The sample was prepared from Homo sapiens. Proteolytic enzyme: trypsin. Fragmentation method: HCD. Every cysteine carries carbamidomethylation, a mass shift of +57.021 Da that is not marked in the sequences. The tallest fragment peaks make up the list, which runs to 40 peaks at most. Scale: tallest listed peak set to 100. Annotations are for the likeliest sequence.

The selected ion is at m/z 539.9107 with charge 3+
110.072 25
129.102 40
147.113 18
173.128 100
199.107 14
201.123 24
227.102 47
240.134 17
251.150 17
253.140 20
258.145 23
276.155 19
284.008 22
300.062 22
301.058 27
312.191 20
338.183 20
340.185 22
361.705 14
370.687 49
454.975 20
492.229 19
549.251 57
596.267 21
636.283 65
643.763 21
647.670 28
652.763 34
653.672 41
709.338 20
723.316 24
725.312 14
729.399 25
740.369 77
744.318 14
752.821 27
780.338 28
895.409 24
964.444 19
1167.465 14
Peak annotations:
- imm H, 110.07
- y1-18, 129.10
- y1, 147.11
- a2, 173.13
- b2, 201.12
- internal-LH, 251.15
- y2-18, 258.15
- y2, 276.16
- internal-SLH, 338.18
- y4, 492.23
- y5, 549.25
- y6, 636.28
- y12-18^2, 643.76
- y12^2, 652.76
- y7, 723.32
- y14-17^2, 744.32
- y14^2, 752.82
- y8, 780.34
- b8, 895.41
- b9-18, 964.44
- y11, 1167.47
Peptide call: LSLHEEEGSSGSEQ[+0.9840]K (confidence 99%)
Mods: deamidation on Q14 | Error: -3.9 ppm | Intensity explained: 55% | Bonds covered: 11 of 14 | Source protein: Ankyrin-3 (ANK3, Q12955) | Taxon: Homo sapiens | Neutral mass: 1616.710 Da | Residues the ladder does not order: S12-E13